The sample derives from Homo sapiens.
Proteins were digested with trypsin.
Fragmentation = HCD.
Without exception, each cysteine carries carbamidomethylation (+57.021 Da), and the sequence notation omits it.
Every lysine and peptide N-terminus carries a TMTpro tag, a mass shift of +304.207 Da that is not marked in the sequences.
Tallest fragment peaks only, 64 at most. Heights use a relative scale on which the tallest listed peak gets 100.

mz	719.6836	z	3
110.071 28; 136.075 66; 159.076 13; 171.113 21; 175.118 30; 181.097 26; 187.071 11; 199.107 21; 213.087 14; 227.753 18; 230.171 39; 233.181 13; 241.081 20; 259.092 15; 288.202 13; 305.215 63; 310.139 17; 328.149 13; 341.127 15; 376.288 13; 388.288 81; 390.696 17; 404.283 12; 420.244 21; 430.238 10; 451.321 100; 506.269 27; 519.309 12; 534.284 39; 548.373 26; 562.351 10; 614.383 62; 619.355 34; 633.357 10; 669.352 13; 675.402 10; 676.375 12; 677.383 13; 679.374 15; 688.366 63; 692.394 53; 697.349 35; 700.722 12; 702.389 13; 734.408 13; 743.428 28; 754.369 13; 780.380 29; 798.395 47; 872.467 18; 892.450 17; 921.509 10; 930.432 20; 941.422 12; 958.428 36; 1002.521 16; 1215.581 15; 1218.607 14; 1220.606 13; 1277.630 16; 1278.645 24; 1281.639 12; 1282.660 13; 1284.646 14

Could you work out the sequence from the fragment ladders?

The precursor sits at m/z 719.6836 with charge 3+, so the neutral mass is 2156.029 Da.

y series (read from the C-terminus; start 19.018, water plus a proton):
y1 451.321: +432.303 = K(+304.21)
y2 614.383: +163.062 = Y
y3 743.428: +129.045 = E
y4 872.467: +129.039 = E
MH+ minus the last y ion: 1284.57 = a gap, left open

Series: b; read from: N-terminus; start: a proton (1.007):
b1 420.244: +419.237 = D with the terminal +304.21
b2 534.284: +114.040 = N
b3 697.349: +163.065 = Y
b4 798.395: +101.046 = T
b5 958.428: +160.033 = C(+57.02)

b 958.428 plus y 872.467 differs from the neutral mass plus two protons by 327.15 = a gap, left open

These singly charged ions give only part of the sequence: DNYTC[327.15 Da]EEYK.

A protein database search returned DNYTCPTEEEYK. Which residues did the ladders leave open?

327.15: PTE, 327.143 by calculation
Peptide mass: 2156.023 Da (calculated).

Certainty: 99%
Peak labels:
| m/z | ion |
|---|---|
| 136.075 | Y immonium |
| 305.215 | whole tag |
| 310.139 | int. PTE-18 |
| 328.149 | int. PTE |
| 420.244 | b1 |
| 451.321 | y1 |
| 534.284 | b2 |
| 614.383 | y2 |
| 669.352 | a3 |
| 697.349 | b3 |
| 743.428 | y3 |
| 780.380 | b4-18 |
| 798.395 | b4 |
| 872.467 | y4 |
| 930.432 | a5 |
| 958.428 | b5 |